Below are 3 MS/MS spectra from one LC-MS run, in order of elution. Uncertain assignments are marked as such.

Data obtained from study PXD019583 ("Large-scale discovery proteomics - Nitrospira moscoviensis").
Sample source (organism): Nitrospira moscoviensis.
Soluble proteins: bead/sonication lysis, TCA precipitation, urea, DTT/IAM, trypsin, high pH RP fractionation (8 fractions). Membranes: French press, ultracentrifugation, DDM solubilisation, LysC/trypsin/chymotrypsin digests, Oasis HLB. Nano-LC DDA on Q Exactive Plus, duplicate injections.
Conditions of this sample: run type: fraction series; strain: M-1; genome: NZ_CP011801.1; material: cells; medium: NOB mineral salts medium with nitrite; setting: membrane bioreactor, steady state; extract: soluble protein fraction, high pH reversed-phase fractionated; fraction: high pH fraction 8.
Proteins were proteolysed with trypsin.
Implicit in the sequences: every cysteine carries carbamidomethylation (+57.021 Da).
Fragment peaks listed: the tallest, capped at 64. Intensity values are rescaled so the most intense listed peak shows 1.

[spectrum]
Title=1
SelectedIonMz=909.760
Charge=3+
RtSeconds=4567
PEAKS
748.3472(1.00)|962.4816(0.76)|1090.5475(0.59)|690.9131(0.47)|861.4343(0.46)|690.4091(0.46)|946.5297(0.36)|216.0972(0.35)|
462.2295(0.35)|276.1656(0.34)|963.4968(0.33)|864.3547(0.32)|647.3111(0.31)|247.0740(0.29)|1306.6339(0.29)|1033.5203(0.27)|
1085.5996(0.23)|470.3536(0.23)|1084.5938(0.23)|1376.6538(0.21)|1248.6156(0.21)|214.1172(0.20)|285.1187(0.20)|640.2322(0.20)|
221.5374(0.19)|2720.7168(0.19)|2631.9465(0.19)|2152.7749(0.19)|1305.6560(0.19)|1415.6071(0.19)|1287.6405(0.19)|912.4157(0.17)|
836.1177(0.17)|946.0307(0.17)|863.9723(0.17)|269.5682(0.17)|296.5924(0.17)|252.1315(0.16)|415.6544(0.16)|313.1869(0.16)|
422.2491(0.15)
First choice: MDFDNQIISQSAAGGTGATLTNAGETR isolated at M+1 0.99
Explained peaks:
276.1656	y2
462.2295	y4
647.3111	y6
748.3472	y7
861.4343	y8
962.4816	y9
1033.5203	y10
1090.5475	y11
1248.6156	y13
1305.6560	y14
1376.6538	y15
247.0740	b2
864.3547	b7
1287.6405	y14-H2O
216.0972	SQ internal

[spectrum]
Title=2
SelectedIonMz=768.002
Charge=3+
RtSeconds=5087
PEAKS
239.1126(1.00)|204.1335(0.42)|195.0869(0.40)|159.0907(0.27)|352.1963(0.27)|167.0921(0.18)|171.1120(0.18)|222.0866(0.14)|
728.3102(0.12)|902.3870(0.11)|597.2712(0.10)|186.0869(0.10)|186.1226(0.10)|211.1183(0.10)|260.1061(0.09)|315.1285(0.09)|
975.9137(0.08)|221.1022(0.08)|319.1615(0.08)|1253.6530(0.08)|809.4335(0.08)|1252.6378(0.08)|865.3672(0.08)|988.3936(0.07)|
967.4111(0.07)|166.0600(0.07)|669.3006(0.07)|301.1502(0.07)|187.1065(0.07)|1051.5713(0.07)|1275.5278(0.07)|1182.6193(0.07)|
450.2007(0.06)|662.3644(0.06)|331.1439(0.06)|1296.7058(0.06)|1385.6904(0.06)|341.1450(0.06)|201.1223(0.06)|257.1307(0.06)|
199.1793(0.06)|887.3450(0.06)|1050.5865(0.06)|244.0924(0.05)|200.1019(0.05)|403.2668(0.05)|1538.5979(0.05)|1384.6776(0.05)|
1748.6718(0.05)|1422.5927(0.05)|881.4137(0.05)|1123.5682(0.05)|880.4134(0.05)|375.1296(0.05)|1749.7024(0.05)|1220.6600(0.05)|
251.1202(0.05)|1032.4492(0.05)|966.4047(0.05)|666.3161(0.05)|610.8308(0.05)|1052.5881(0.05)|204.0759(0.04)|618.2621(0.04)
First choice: unassigned

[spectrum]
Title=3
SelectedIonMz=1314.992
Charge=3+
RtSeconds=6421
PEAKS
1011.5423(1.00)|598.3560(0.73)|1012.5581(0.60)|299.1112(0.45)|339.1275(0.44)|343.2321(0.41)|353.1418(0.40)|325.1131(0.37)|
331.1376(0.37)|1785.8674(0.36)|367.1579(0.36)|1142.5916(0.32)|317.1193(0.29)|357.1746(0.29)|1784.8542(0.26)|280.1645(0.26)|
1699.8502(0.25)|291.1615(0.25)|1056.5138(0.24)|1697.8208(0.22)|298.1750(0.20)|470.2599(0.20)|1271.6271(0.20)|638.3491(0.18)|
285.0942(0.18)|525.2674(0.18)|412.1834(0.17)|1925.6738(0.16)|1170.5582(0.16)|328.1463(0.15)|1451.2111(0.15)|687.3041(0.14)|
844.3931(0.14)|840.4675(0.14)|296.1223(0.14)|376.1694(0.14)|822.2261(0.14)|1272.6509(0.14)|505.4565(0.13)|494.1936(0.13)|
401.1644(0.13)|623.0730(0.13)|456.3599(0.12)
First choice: NEILSVIAFLQ[Deamidated]QMSGEPISVSPSELEMPSQTPSAPVK isolated at M+1 0.35 or NEILSVIAFLQQ[Deamidated]MSGEPISVSPSELEMPSQTPSAPVK isolated at M+1 0.35 or NEILSVIAFLQQMSGEPISVSPSELEMPSQTPSAPVK isolated at M+2 0.20
The 1 Da shift has two readings: isotope or deamidation.
Explained peaks for the first candidate:
343.2321	y3
598.3560	y6
1011.5423	y10
1142.5916	y11
1271.6271	y12
1697.8208	y16
1784.8542	y17
357.1746	b3
470.2599	b4
840.4675	b8
291.1615	y6-NH3²⁺
638.3491	b6-H2O
280.1645	PIS-H2O internal
298.1750	PIS internal
401.1644	SPSE internal
1785.8674	y17 isotope